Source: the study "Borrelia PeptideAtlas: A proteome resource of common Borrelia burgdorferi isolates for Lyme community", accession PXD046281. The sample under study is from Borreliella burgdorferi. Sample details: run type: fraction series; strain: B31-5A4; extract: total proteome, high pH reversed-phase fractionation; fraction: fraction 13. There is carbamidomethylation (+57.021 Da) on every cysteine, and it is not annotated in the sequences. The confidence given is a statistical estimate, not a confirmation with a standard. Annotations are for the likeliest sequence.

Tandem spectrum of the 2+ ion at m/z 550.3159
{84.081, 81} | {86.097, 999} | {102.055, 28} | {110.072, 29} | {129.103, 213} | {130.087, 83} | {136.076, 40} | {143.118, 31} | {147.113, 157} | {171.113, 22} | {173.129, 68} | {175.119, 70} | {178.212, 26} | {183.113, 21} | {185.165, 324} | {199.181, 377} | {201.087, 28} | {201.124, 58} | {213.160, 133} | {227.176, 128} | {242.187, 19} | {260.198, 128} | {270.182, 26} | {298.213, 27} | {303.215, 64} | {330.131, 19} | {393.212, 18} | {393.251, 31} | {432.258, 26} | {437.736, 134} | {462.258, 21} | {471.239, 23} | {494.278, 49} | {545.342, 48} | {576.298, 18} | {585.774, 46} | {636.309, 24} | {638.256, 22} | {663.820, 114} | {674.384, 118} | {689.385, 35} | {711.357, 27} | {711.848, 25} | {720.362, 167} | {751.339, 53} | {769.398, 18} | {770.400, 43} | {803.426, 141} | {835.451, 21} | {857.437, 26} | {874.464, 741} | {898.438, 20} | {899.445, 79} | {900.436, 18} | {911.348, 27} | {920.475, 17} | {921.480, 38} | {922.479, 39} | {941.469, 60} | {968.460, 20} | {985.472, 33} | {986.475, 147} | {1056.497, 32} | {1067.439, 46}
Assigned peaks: 147.11 y_1 +K | 260.20 y_2 +I | 462.26 y_4 +N(+0.98)S | 689.39 y_6 +NL | 803.43 y_7 +N | 874.46 y_8 +A | 437.74 y_8++ | 129.10 y_1-H2O | 130.09 y_1-NH3 | 242.19 y_2-H2O | 857.44 y_8-NH3 | 173.13 internal SI-CO | 183.11 internal SI-H2O | 201.12 internal SI | 84.08 imm K-NH3 | 86.10 imm L/I
Matches:
- PKANNLN(+0.98)SIK - moderate
- PKANN(+0.98)LNSIK - very weak
Precursor neutral mass: 1098.617 Da